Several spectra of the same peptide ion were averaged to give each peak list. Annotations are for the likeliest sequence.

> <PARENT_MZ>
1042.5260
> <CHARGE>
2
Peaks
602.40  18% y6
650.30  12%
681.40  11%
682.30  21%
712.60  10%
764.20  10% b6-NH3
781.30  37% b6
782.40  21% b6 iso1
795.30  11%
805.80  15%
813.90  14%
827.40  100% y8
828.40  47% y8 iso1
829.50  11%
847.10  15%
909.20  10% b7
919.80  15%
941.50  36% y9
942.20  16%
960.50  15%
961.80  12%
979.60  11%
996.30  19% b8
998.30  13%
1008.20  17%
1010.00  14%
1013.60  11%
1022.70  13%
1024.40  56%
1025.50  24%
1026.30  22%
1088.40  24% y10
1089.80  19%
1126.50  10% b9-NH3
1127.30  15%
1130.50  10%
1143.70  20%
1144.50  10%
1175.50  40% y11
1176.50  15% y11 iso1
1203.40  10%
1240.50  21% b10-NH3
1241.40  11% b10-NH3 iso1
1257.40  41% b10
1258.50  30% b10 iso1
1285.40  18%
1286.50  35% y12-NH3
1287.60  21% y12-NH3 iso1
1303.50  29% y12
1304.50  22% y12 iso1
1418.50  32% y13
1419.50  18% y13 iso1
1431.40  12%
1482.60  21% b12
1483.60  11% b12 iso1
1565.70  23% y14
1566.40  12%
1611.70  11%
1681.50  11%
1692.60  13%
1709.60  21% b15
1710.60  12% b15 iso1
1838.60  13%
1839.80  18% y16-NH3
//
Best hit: KVYQFDQSFNPQGAVEVK
Certainty: 99%
Mods: none | Monoisotopic mass: 2083.0375 Da | Bonds covered: 9 of 17 | Source protein: Leucine-rich repeat-containing protein 7 (Lrrc7, P70587) | Position in protein: 1026-1043 | Protein's organism: Rattus norvegicus | Residues the ladder does not order: K1-Q4, P11-Q12, G13-V15, E16-K18

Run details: The sample material stems from Rattus norvegicus. Fragmentation type: CID. Expect fragment mass errors of up to 0.5 m/z.